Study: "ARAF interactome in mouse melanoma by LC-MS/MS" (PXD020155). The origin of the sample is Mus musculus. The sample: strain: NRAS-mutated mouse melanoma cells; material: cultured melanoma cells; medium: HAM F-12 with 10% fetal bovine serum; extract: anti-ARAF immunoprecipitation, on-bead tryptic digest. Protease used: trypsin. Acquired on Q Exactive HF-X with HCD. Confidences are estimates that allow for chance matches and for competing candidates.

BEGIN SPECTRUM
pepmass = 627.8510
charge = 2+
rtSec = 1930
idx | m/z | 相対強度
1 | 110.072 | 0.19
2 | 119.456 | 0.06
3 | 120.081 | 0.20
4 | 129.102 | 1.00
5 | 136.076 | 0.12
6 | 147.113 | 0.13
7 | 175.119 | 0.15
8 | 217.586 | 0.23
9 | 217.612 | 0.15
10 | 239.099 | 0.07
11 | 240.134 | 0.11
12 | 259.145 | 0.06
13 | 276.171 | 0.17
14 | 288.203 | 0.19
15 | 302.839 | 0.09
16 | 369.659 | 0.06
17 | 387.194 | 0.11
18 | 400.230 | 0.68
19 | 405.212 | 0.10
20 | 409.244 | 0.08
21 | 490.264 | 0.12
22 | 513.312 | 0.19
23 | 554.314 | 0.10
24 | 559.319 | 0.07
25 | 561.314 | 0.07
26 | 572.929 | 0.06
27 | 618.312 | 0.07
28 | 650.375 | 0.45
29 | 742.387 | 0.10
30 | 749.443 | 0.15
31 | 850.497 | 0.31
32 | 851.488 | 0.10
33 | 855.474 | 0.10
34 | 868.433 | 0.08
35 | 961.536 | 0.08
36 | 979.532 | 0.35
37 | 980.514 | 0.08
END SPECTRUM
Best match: FKETVHIPGAR, 99%
Modifications: none; Calculated mass: 1253.6881 Da; Explained intensity: 54%; Bond coverage: 8 of 10; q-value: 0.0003; Observed mass: 1253.687 Da; Stretches of unproven order: P8-A10
Fragment matches: 400.230 y4 | 650.375 y6 | 979.532 y9 | 850.497 y8 | 120.081 imm. F | 110.072 imm. H | 513.312 y5 | 276.171 b2 | 749.443 y7 | 175.119 y1 | 490.264 y9++ | 405.212 b3 | 554.314 y10++ | 855.474 b7 | 742.387 b6 | 961.536 y9-H2O | 259.145 b2-NH3